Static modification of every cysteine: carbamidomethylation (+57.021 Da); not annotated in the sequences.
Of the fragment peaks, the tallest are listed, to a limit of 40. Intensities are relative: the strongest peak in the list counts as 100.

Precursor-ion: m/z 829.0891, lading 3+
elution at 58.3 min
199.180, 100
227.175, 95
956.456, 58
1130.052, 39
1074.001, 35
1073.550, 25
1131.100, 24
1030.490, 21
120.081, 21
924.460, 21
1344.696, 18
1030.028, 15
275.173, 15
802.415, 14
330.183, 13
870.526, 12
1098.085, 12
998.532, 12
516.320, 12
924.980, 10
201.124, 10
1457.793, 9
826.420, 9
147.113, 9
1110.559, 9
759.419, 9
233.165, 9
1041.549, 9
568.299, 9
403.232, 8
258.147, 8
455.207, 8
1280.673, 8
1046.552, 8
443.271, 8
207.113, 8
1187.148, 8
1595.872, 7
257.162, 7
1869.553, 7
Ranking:
  LLLSFPYGHLSFGFM(ox)QDLQQK | probable
Modifications: oxidation on M15
Theoretical neutral mass: 2484.2512 Da
Error: -2.3 ppm
Explained intensity: 55%
Bond coverage: 6 of 20
Protein match: Macrosialin (CD68, P34810)
Organism: Homo sapiens
Measured neutral mass: 2484.245 Da
Order taken from the database: L3-F5, P6-D17
Peaks accounted for:
120.081  Imm-F
147.113  y1
199.180  a2
201.124  int LS
227.175  b2
257.162  y2-H2O
258.147  y2-NH3
275.173  y2
403.232  y3
455.207  int PYGH
516.320  y4
924.460  y16-CH4SO^2+
956.456  y16^2+
1130.052  y19^2+

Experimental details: Material from Homo sapiens was analysed. Fragmentation used: HCD.